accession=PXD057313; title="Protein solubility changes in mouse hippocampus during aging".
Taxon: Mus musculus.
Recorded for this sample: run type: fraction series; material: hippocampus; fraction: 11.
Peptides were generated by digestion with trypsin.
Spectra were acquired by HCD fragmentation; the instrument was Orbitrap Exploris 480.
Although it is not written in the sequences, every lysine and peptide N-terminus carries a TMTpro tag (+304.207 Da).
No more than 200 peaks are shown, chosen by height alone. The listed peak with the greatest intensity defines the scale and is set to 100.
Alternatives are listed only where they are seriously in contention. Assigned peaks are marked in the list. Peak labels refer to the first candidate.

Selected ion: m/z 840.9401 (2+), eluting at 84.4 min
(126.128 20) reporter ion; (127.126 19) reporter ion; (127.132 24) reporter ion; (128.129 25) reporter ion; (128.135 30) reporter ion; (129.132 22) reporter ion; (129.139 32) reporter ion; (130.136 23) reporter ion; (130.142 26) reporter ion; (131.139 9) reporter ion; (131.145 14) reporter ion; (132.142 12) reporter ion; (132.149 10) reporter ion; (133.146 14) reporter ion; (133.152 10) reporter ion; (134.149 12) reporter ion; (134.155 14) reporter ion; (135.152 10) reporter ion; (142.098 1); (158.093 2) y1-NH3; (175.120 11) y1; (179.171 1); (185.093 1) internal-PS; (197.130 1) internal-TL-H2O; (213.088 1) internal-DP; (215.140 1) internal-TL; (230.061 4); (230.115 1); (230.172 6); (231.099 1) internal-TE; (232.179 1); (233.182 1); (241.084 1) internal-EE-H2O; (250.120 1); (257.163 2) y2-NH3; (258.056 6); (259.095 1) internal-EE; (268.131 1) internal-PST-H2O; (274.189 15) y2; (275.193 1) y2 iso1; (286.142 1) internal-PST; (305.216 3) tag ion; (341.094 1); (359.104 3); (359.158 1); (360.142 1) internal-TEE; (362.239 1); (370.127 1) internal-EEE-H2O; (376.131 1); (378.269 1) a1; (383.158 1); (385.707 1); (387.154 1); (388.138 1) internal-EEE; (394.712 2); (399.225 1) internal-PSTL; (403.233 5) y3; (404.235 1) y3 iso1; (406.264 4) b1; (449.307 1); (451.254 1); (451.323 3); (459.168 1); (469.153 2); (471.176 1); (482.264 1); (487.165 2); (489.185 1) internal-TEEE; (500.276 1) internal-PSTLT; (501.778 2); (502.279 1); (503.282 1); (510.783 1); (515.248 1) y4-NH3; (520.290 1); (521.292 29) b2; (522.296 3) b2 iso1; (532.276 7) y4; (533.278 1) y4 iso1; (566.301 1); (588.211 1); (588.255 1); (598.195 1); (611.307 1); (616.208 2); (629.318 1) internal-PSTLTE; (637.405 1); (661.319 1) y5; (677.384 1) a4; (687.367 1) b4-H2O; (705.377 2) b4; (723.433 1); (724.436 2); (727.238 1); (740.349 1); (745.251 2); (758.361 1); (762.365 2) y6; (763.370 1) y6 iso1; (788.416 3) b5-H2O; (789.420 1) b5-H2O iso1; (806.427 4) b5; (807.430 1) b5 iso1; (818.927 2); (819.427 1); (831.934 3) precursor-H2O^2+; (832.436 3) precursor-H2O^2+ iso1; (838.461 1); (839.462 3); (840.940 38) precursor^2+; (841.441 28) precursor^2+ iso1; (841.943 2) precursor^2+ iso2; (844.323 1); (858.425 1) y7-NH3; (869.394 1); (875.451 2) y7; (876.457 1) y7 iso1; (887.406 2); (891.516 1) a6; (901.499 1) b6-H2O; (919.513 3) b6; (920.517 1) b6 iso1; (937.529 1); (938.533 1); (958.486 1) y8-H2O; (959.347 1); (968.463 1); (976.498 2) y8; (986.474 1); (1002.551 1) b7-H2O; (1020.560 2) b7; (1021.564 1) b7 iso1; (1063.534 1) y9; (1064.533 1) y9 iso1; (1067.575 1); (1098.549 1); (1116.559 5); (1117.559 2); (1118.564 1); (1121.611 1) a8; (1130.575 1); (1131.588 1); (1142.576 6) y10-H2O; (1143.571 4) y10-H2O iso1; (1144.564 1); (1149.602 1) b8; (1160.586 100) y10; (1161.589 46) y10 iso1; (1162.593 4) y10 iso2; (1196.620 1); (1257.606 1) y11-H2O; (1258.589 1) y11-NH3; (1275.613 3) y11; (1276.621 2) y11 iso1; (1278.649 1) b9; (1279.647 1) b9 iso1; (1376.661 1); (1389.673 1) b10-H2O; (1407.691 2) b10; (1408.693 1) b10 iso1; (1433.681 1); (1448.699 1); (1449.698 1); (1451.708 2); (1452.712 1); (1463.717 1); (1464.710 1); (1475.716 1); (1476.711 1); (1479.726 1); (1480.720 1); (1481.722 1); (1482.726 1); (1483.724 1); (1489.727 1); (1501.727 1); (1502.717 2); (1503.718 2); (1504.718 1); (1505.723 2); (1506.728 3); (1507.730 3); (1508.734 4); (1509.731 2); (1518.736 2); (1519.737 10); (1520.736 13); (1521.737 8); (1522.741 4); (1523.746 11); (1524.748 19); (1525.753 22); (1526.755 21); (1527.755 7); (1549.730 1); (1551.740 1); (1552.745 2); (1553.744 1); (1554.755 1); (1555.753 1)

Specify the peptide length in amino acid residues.
12 residues.

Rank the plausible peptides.
TDPSTLTEEEVR 99%

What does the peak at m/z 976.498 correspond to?
The identity of the m/z 976.498 peak is y8: the last 8 residues (TLTEEEVR), charge 1+.